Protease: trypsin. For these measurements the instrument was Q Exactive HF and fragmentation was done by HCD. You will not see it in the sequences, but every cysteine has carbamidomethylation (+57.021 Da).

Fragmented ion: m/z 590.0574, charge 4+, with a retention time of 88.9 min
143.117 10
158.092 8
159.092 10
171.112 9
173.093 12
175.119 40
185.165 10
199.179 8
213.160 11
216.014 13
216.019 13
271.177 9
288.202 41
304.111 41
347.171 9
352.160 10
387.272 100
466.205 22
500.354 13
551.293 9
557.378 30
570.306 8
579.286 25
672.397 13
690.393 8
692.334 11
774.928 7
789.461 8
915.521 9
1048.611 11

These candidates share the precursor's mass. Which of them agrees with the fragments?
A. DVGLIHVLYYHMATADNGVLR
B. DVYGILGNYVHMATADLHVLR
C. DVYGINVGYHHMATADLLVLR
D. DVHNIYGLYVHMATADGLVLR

Answer: D, DVHNIYGLYVHMATADGLVLR.

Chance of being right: 0.99
Annotation:
143.12: internal-GL-CO
158.09: y1-NH3
171.11: internal-GL
173.09: internal-AT
175.12: y1
185.17: internal-LV-CO
213.16: internal-LV
271.18: y2-NH3
288.20: y2
352.16: b3
387.27: y3
466.21: b4
500.35: y4
551.29: a5
557.38: y5
579.29: b5
672.40: y6
915.52: y9